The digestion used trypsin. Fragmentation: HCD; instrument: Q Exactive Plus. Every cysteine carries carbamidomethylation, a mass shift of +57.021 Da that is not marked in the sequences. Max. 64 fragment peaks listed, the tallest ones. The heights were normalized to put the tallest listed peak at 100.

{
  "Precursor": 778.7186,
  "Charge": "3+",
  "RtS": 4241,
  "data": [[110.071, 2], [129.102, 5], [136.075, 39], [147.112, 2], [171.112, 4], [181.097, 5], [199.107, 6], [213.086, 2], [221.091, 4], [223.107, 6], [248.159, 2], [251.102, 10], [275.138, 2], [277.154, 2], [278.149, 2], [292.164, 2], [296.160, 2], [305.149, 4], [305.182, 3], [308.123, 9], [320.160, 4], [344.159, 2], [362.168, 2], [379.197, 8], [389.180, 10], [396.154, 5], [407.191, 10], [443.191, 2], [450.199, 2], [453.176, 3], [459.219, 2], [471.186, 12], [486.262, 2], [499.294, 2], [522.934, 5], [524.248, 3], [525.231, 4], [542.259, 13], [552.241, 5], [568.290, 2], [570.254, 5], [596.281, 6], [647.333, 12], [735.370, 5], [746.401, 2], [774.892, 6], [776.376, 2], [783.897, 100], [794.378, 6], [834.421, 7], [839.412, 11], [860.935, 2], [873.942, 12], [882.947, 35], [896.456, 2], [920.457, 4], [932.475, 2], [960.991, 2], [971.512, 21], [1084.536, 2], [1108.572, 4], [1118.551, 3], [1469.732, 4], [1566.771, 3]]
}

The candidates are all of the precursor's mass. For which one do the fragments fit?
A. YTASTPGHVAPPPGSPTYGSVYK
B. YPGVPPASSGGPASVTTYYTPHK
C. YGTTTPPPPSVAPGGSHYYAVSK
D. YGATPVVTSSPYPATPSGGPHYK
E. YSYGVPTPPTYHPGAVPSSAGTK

E, sequence YSYGVPTPPTYHPGAVPSSAGTK.

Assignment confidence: 0.99
Fragment ions: imm H = 110.071, y1-H2O = 129.102, imm Y = 136.075, y1 = 147.112, internal AV = 171.112, internal PT-H2O = 181.097, internal PT = 199.107, internal YG = 221.091, a2 = 223.107, y2 = 248.159, b2 = 251.102, internal PTP-H2O = 278.149, internal PTP = 296.160, y3 = 305.182, internal SYG = 308.123, internal YGV = 320.160, internal PTY-H2O = 344.159, internal PTY = 362.168, b3-H2O = 396.154, internal SYGV = 407.191, a4 = 443.191, b4-H2O = 453.176, internal PPTY = 459.219, b4 = 471.186, y11^2 = 486.262, a5 = 542.259, b5-H2O = 552.241, b5 = 570.254, internal PPTYH = 596.281, y7 = 647.333, y15^2 = 735.370, y8 = 746.401, y16-H2O^2 = 774.892, y16^2 = 783.897, y17^2 = 834.421, y18-H2O^2 = 873.942, y18^2 = 882.947, y19^2 = 932.475, y20^2 = 960.991, y11 = 971.512, y12 = 1108.572, y15 = 1469.732